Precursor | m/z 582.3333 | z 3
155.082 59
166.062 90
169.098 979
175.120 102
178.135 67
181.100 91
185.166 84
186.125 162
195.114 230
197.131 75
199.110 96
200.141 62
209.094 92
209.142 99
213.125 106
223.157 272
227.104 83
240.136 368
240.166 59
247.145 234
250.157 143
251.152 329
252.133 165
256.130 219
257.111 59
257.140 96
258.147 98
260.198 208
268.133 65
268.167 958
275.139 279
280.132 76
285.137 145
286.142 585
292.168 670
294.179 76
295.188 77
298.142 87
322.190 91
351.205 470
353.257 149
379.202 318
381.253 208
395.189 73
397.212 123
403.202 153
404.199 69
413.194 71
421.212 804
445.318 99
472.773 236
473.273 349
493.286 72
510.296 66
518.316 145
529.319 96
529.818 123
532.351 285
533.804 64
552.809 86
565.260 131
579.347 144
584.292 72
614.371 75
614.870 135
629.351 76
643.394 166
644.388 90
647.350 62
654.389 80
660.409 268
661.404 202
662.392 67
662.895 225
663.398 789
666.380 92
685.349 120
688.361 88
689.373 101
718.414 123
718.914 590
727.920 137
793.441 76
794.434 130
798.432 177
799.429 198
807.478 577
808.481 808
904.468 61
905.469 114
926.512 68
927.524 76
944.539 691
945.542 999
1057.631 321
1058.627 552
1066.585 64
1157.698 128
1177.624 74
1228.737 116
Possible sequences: {"YKEPAVIHFQSK[+57.0215]LK": 0.80, "YKEPAVIHFQSKLK[+57.0215]": 0.10}
Precursor neutral mass: 1743.978 Da
Assigned peaks (best match): 268.167 is internal-PAV | 421.212 is b3 | 944.539 is y7 | 292.168 is b2 | 718.914 is y12-NH3++ | 807.478 is y6 | 1057.631 is y8 | 532.351 is y4 | 275.139 is b2-NH3 | 660.409 is y5 | 472.773 is y7++ | 662.895 is y11++ | 260.198 is y2 | 381.253 is internal-PAVI | 403.202 is b3-H2O | 518.316 is internal-PAVIH | 397.212 is internal-EPAV | 529.818 is y8++ isotope | 718.414 is y12-H2O++ | 445.318 is y3 | 529.319 is y8++ | 322.190 is y5-NH3++ | 298.142 is internal-EPA | 654.389 is y11-NH3++ | 280.132 is internal-EPA-H2O | 927.524 is y7-NH3 | 614.371 is y10++ | 413.194 is internal-HFQ

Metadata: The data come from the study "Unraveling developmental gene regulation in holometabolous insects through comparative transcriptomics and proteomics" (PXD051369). Taxonomy: Bombyx mori. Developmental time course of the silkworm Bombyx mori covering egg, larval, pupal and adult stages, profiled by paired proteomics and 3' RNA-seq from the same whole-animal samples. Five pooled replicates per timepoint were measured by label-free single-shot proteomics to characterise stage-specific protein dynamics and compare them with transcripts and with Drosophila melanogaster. Experimental condition: material: whole animal; time: egg, freshly laid (white); stage: egg. Proteolysis was carried out with trypsin. Instrument = Orbitrap Exploris 480; fragmentation = HCD.